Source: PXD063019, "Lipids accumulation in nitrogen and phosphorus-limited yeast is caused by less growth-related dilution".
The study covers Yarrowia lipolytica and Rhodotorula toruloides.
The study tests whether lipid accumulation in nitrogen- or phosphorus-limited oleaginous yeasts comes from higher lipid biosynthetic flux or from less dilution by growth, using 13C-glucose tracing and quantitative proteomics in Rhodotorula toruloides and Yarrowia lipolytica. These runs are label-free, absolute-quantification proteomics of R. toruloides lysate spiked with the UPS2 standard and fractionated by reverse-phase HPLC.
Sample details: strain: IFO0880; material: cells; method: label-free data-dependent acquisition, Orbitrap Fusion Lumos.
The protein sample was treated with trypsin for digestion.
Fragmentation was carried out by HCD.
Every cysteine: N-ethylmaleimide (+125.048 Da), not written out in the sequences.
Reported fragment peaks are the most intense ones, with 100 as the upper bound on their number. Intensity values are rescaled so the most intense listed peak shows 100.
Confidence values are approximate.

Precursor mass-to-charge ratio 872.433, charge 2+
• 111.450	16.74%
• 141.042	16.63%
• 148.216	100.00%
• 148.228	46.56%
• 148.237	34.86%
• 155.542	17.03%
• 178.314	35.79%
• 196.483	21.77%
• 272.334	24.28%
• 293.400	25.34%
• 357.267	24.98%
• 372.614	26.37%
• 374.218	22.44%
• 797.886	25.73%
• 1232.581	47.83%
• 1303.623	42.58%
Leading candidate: AQQIAGGTQLSEADAQR (60%)
Neutral mass: 1742.851 Da
Identified fragments: y3 (374.22) | y12 (1232.58) | y13 (1303.62)